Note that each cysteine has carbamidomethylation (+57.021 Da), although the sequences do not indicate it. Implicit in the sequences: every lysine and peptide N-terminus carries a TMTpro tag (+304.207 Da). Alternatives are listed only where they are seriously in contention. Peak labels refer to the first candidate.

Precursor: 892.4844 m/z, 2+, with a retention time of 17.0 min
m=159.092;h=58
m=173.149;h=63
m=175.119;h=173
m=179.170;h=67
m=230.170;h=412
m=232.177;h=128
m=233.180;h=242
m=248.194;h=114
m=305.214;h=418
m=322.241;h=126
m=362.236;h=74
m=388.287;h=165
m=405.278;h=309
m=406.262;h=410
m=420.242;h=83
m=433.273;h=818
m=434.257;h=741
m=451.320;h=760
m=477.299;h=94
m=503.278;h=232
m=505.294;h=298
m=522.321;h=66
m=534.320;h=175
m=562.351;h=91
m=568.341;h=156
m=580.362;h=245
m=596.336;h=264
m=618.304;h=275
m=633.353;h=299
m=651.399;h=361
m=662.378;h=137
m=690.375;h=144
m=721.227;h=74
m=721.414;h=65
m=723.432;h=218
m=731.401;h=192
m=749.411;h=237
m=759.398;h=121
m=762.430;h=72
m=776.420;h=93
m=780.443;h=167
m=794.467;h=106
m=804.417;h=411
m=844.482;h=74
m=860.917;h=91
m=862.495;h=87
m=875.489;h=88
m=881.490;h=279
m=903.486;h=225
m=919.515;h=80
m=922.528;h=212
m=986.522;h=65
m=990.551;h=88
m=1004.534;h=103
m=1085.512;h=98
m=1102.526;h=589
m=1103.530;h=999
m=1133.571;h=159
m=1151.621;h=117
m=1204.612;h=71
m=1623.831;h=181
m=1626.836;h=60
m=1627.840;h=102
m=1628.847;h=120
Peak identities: 305.214 = cleaved tag; 406.262 = a1; 434.257 = b1; 451.320 = y1; 477.299 = a2; 505.294 = b2; 562.351 = y2-H2O; 580.362 = y2; 633.353 = b3; 651.399 = y3; 662.378 = a4; 690.375 = b4; 762.430 = y4-H2O; 776.420 = a5; 780.443 = y4; 804.417 = b5; 875.489 = a6; 881.490 = y5; 903.486 = b6; 986.522 = b7-H2O; 1004.534 = b7; 1133.571 = b8; 1151.621 = y8; 1204.612 = b9
Proposed peptides:
#1 EAQGNVTEAEK [99%]
Molecular formula: C63[13C]14H128N16[15N]4O27; Monoisotopic mass: 1782.9609 Da; Mass error: -3.7 ppm; Bond coverage: 10 of 10; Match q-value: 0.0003; From protein: Mitochondrial potassium channel (Ccdc51, Q5PPN7); Order not shown by the fragments: none

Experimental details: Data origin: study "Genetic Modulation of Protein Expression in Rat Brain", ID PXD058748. The specimen is from Rattus norvegicus. Sample conditions: material: whole brain. Peptides were generated by digestion with trypsin. Data were collected with HCD fragmentation on Orbitrap Fusion.